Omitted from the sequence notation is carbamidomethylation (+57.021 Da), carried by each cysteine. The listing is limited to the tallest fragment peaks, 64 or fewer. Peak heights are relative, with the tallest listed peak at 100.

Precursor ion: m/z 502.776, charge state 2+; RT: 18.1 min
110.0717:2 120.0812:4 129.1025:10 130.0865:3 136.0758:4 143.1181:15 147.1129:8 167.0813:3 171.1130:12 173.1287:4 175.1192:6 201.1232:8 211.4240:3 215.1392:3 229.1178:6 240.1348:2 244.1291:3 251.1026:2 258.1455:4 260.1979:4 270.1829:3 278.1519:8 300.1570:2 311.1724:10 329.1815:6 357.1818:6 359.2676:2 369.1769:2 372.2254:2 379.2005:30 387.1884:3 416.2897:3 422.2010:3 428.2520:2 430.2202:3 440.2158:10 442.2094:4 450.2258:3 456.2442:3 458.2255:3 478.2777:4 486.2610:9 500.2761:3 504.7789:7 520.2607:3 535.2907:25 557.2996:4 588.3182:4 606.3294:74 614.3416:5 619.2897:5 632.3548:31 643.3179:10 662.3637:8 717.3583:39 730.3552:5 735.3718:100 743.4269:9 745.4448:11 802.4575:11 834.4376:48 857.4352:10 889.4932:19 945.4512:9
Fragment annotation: 129.10 (y1-H2O); 130.09 (y1-NH3); 143.12 (a2); 147.11 (y1); 171.11 (b2); 173.13 (int. VT-CO); 201.12 (int. VT); 229.12 (int. VE); 240.13 (int. GVT-H2O); 258.15 (int. GVT); 270.18 (b3); 278.15 (y2); 300.16 (int. VEA); 329.18 (int. AGVT); 379.20 (y3); 535.29 (y5); 588.32 (y6-H2O); 606.33 (y6); 717.36 (y7-H2O); 735.37 (y7); 834.44 (y8)
Peptide: GLVEAGVTMK (confident, 99%)
Mods: none
Chemical formula: C43H77N11O14S
Monoisotopic mass: 1003.5372 Da
Cleavages seen: 7 of 9
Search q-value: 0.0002
Measured neutral mass: 1003.537 Da

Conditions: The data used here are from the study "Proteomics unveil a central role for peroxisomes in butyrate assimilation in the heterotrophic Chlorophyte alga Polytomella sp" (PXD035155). Origin (species): Polytomella sp. SAG 198.80. Sample conditions: strain: SAG 198.80; material: cells; medium: HBP medium with butyrate (1 gC/L); time: exponential growth phase. The protease used was trypsin. The instrument in this experiment was Q Exactive HF.